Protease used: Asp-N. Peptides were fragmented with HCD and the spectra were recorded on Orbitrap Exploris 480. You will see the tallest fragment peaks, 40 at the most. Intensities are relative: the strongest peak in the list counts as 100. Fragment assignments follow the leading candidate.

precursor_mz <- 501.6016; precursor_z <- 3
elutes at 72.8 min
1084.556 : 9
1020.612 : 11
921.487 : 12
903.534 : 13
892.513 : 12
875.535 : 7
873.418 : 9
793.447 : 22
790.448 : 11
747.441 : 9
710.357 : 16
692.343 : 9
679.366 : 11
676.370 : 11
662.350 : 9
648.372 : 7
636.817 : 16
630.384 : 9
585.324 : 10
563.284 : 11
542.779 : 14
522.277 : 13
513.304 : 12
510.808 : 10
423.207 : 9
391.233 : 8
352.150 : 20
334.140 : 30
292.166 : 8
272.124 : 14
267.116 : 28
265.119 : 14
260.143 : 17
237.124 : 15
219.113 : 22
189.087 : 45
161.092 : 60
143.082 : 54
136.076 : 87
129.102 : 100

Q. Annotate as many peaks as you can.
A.
630.384 → y6
793.447 → y7
892.513 → y8
1020.612 → y9
510.808 → y9^2
189.087 → b2
352.150 → b3
710.357 → b6
873.418 → b7
636.817 → b11^2
334.140 → b3-18
692.343 → b6-18
161.092 → a2
237.124 → int TY-28
260.143 → int MK
265.119 → int TY
272.124 → int VGD
292.166 → int YK
391.233 → int KVY
423.207 → int YMK
522.277 → int YMKV
136.076 → immonium Y

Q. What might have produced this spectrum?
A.
1. STYMKVYKVGDIV [very strong]